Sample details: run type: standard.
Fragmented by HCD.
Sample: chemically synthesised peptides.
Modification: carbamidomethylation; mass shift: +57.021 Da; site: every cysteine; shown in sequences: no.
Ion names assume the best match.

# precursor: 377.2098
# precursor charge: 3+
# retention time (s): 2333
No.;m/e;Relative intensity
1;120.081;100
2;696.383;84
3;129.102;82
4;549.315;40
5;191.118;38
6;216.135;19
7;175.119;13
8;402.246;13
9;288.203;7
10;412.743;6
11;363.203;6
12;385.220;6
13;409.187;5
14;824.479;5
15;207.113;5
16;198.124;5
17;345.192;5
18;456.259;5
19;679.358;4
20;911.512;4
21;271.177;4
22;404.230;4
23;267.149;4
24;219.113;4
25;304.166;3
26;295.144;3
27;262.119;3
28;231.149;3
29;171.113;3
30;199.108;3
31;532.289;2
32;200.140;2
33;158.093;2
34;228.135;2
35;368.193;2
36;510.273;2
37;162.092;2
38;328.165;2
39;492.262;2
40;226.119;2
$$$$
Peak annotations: 120.081 -> Imm-F, 696.383 -> y5+, 549.315 -> y4+, 191.118 -> a2+, 216.135 -> int. SK, 175.119 -> y1+, 402.246 -> y3+, 288.203 -> y2+, 412.743 -> y6++, 363.203 -> int. FSK, 385.220 -> y3-NH3+, 409.187 -> int. FFN, 824.479 -> y6+, 198.124 -> int. SK-H2O, 345.192 -> int. FSK-H2O, 456.259 -> y7++, 679.358 -> y5-NH3+, 911.512 -> y7+, 271.177 -> y2-NH3+, 404.230 -> y6-NH3++, 267.149 -> int. FF-CO, 219.113 -> b2+, 295.144 -> int. FF, 262.119 -> int. FN, 532.289 -> y4-NH3+, 200.140 -> int. NL-CO, 158.093 -> y1-NH3+, 228.135 -> int. NL, 510.273 -> int. FSKF
Rank 1: AFSKFFNLR, 0.99
Modified residues: none
Chemical formula: C55H80N14O12
Explained intensity: 79%
Bond coverage: 7 of 8
Order taken from the database: A1-F2